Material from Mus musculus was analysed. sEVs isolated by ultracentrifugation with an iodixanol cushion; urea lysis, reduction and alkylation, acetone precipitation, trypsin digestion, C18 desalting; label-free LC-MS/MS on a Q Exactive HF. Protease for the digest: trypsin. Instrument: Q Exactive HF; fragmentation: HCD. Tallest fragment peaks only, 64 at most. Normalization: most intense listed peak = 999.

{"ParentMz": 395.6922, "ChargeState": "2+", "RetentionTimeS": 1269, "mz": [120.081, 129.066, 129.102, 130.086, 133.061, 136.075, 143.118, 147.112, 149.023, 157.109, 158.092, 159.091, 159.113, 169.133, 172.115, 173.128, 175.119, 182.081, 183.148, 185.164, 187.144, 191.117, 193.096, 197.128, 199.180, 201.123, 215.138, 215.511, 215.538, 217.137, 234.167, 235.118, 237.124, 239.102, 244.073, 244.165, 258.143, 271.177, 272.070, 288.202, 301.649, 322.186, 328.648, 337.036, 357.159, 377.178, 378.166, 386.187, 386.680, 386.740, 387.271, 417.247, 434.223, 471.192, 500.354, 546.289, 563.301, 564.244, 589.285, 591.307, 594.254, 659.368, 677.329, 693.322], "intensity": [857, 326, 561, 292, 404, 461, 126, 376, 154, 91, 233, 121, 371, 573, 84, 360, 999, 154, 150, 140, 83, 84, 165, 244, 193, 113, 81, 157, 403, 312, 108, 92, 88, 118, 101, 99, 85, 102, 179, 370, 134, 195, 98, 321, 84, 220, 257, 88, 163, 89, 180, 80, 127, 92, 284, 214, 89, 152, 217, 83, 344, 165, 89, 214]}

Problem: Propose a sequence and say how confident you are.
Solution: PVC(+57.02)SAEK
Match probability: 90%

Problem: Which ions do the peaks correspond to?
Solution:
y1+ 147.112
y4+ 434.223
y5+ 594.254
y6+ 693.322
b2+ 197.128
b3+ 357.159
y1-H2O+ 129.102
y1-NH3+ 130.086
y2-H2O+ 258.143
a2+ 169.133

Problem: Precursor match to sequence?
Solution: Referenced to the computed m/z of 395.6918, the error is +1.0 ppm.

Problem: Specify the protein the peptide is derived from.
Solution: Mucin-2 (Fcgbpl1, E9PVG8), residues 2210 to 2216.